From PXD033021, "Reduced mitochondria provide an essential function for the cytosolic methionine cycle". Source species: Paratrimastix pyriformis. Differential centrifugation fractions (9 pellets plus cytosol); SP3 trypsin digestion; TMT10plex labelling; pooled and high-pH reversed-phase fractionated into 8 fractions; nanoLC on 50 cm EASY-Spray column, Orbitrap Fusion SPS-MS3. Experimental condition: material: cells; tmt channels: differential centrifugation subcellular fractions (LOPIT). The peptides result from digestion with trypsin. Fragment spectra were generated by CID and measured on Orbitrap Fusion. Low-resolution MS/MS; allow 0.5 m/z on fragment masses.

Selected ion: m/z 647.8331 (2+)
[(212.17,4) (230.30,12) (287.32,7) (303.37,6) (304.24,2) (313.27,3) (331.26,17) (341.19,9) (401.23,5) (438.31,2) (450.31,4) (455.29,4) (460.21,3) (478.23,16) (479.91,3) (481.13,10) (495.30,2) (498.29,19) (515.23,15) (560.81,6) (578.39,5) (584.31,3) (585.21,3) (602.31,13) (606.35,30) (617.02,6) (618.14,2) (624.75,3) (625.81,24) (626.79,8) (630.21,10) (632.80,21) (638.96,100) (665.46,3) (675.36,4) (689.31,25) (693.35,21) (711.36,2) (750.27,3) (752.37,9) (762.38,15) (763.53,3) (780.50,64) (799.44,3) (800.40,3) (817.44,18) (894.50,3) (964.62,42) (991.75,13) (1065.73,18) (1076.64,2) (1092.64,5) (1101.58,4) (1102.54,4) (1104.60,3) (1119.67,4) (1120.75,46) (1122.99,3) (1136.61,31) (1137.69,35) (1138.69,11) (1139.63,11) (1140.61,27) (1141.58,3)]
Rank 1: (+229.16)-TFQSSPNER
Probability correct: 0.99
Close rivals: none
Chemical formula: C52[13C]4H88N15[15N]O19; Theoretical neutral mass: 1293.6516 Da; Matched intensity: 62%; Backbone bonds with an ion: 7 of 8; From protein: Fascin-like domain-containing protein (PAPYR_8497, A0ABQ8UF56); Organism: Paratrimastix pyriformis
Marked peaks: 515.23 [y4], 602.31 [y5], 689.31 [y6], 817.44 [y7], 964.62 [y8], 331.26 [b1], 478.23 [b2], 606.35 [b3], 693.35 [b4], 780.50 [b5], 991.75 [b7], 1120.75 [b8], 401.23 [y3-NH3], 498.29 [y4-NH3], 584.31 [y5-H2O], 799.44 [y7-H2O], 800.40 [y7-NH3], 460.21 [b2-H2O], 675.36 [b4-H2O], 762.38 [b5-H2O], 303.37 [a1], 450.31 [a2], 578.39 [a3], 665.46 [a4], 752.37 [a5], 1092.64 [a8], 638.96 [parent-H2O++]